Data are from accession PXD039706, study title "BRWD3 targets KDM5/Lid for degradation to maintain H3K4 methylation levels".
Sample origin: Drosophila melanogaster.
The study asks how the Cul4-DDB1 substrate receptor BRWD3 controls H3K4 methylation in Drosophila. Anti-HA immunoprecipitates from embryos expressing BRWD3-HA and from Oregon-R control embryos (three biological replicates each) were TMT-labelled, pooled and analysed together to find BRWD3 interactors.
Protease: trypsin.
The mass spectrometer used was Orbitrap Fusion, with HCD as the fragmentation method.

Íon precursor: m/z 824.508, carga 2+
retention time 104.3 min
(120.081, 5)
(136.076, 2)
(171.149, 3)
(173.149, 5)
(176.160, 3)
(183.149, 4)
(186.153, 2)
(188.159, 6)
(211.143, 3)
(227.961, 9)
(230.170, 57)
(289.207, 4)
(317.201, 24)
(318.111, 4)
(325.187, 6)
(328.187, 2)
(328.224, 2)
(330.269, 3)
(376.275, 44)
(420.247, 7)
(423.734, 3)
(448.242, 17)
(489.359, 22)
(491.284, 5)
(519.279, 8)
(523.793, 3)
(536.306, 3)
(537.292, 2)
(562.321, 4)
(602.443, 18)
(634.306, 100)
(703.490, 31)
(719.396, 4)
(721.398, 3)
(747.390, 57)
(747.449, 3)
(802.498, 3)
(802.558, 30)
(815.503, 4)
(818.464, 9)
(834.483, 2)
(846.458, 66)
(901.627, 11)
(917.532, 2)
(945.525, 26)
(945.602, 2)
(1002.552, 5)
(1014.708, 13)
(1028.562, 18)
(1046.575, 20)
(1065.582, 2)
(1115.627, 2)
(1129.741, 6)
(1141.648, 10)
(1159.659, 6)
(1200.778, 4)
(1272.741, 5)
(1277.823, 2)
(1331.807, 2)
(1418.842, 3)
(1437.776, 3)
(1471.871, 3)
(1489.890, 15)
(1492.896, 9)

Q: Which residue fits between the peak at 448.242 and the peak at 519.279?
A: gap=71.037; residue=alanine (A); residue mass=71.037

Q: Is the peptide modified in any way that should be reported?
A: Yes, specifically a TMT 6/10/11-plex tag on the N-terminus and a TMT 6/10/11-plex tag on K11.

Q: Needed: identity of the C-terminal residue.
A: K, that is, lysine.

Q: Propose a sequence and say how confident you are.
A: [TMT6plex]-SMADLVVTLLK[TMT6plex], near certain

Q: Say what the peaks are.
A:
  376.28 y(1)
  489.36 y(2)
  602.44 y(3)
  703.49 y(4)
  802.56 y(5)
  901.63 y(6)
  1014.71 y(7)
  1129.74 y(8)
  1200.78 y(9)
  1331.81 y(10)
  317.20 b(1)
  448.24 b(2)
  519.28 b(3)
  634.31 b(4)
  747.39 b(5)
  846.46 b(6)
  945.53 b(7)
  1046.58 b(8)
  1159.66 b(9)
  1272.74 b(10)
  1028.56 b(8)-H2O
  1141.65 b(9)-H2O
  289.21 a(1)
  420.25 a(2)
  491.28 a(3)
  719.40 a(5)
  818.46 a(6)
  917.53 a(7)
  815.50 precursor-H2O++
  318.11 internal MAD
  328.19 internal DLV
  328.22 internal TLL
  230.17 whole tag

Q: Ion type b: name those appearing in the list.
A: b1, b2, b3, b4, b5, b6, b7, b8, b9 and b10.

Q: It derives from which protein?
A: Unconventional myosin ID (Myo31DF, Q23978), residues 566 to 576.

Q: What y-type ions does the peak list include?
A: y1, y2, y3, y4, y5, y6, y7, y8, y9 and y10.